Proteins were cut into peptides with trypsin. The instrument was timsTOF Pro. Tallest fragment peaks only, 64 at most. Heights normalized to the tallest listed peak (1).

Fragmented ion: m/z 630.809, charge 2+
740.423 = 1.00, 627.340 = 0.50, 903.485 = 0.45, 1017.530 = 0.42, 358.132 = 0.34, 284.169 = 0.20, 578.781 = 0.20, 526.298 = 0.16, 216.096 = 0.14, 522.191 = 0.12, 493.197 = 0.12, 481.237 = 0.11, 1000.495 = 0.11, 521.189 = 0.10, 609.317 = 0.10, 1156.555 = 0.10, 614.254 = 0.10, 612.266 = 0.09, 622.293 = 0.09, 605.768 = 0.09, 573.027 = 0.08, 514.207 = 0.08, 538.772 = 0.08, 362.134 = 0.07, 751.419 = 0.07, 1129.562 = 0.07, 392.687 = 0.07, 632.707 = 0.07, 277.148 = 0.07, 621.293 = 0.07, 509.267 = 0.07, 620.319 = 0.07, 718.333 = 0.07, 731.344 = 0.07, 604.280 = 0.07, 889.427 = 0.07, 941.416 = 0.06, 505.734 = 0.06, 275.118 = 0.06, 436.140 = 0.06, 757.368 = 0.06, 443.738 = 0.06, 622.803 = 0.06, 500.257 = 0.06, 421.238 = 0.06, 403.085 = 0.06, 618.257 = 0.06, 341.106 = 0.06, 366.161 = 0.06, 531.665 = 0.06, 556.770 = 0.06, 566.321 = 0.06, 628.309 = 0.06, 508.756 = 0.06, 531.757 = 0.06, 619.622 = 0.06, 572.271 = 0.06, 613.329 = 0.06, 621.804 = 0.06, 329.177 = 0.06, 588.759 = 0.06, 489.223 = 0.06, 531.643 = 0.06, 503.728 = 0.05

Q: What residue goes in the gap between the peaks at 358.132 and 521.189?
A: The separation is 163.057, consistent with tyrosine (Y) at residue mass 163.063.

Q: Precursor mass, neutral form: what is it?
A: Applying (m/z − 1.00728) × 2 yields 1259.603 Da.

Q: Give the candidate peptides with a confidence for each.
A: NENYLTELHK (99%)

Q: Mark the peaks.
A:
284.17,y2
526.30,y4
627.34,y5
740.42,y6
903.49,y7
1017.53,y8
509.27,y8++
358.13,b3
521.19,b4
1000.50,y8-NH3
500.26,y8-H2O++
341.11,b3-NH3
216.10,a2
493.20,a4
621.80,prec-H2O++
622.29,prec-NH3++
481.24,internal TELH

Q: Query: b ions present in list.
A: b3 and b4.

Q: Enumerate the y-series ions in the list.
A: y2, y4, y5, y6, y7 and y8.